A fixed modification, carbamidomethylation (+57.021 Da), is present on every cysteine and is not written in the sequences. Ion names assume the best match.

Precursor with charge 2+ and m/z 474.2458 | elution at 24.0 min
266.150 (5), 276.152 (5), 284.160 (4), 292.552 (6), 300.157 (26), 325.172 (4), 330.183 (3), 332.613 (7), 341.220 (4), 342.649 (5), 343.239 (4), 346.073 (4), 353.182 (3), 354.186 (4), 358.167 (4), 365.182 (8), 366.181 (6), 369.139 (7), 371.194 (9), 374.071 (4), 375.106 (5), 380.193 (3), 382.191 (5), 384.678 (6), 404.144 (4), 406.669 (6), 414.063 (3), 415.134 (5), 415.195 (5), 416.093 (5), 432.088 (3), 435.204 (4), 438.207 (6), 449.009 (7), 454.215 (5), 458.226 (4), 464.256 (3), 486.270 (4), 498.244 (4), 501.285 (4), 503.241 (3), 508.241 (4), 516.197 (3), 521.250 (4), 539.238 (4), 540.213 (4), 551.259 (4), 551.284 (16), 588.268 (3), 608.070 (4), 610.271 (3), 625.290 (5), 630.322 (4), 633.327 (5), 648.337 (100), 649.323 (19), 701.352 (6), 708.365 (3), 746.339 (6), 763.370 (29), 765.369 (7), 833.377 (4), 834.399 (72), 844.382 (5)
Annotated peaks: 266.150 = internal PSV-H2O; 284.160 = internal PSV; 300.157 = b3; 365.182 = y3; 371.194 = internal PSVS; 382.191 = y7++; 464.256 = y4; 551.284 = y5; 630.322 = y6-H2O; 648.337 = y6; 746.339 = y7-NH3; 763.370 = y7; 834.399 = y8
ID: LADPSVSMK (confident)
Intensity explained: 54%
Bonds covered: 6 of 8
From protein: Phenylpropionate dioxygenase ferredoxin reductase subunit (CCNA_03640, A0A0H3CFH7)
Position in protein: 400-408
Taxon: Caulobacter vibrioides
Precursor neutral mass: 946.477 Da
Order taken from the database: S7-K9

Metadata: This sample is of Caulobacter vibrioides NA1000 origin. The sample: strain: NA1000; material: whole cells. The digesting enzyme was trypsin. Instrument for these spectra: timsTOF Pro.